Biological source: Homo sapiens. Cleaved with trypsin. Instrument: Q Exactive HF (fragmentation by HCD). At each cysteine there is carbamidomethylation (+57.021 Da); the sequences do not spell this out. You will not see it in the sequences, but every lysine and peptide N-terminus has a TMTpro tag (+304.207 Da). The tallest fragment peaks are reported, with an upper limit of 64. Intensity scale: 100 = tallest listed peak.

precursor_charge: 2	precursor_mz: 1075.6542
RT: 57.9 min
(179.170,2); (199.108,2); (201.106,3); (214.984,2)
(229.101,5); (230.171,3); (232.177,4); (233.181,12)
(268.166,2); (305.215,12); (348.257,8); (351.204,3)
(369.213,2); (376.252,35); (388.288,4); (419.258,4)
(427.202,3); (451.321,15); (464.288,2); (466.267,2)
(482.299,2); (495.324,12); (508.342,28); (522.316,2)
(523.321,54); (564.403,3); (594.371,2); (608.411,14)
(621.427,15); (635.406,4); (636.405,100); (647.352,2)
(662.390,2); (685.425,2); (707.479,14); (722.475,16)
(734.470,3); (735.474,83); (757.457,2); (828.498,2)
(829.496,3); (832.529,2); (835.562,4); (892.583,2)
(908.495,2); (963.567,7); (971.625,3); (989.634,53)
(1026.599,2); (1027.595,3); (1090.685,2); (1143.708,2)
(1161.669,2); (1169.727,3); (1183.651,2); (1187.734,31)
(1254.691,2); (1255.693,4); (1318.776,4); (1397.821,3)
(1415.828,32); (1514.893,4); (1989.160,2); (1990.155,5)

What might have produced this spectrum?
AFLVPMPTPGLTLGK - 0.99

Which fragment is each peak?
199.11 = int(PT); 201.11 = int(PM-CO); 229.10 = int(PM); 268.17 = int(PGL); 305.22 = intact tag; 348.26 = a(1); 369.21 = int(TPGL); 376.25 = b(1); 427.20 = int(PMPT); 451.32 = y(1); 466.27 = int(PTPGL); 482.30 = int(PGLTL); 495.32 = y(7)²⁺; 508.34 = y(2); 523.32 = b(2); 594.37 = y(9)²⁺; 608.41 = a(3); 621.43 = y(3); 636.41 = b(3); 707.48 = a(4); 722.48 = y(4); 735.47 = b(4); 832.53 = b(5); 835.56 = y(5); 892.58 = y(6); 963.57 = b(6); 971.63 = y(7)-H2O; 989.63 = y(7); 1090.69 = y(8); 1161.67 = b(8); 1169.73 = y(9)-H2O; 1187.73 = y(9); 1318.78 = y(10); 1397.82 = y(11)-H2O; 1415.83 = y(11); 1514.89 = y(12)

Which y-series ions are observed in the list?
y1, y2, y3, y4, y5, y6, y7, y8, y9, y10, y11 and y12.

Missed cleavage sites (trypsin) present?
No.